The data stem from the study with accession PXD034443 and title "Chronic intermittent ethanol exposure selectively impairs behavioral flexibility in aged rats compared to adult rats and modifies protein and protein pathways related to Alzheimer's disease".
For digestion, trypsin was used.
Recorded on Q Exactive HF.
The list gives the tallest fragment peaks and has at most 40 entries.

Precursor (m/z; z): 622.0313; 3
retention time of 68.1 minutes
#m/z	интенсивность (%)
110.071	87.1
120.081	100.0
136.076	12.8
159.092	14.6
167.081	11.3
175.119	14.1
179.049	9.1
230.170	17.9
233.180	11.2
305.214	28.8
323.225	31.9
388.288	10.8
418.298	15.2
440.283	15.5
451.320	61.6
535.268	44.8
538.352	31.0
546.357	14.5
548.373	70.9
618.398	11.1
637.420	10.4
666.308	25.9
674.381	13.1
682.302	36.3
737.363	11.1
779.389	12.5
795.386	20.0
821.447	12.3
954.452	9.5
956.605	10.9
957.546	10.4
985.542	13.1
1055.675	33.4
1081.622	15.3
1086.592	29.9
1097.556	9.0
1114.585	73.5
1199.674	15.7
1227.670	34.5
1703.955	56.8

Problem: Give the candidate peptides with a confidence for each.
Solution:
#1 [TMTpro]-RTEFFELVSK[TMTpro]: almost certain

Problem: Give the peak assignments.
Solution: 451.320 y1, 538.352 y2, 637.420 y3, 985.542 b5, 1114.585 b6, 1227.670 b7, 674.381 b3-NH3, 821.447 b4-NH3, 1097.556 b6-NH3, 957.546 a5, 1086.592 a6, 1199.674 a7, 120.081 immonium F, 305.214 cleaved tag

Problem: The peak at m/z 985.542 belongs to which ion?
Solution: The ion observed at m/z 985.542 is b5. It represents the first 5 residues (RTEFF), charge 1+.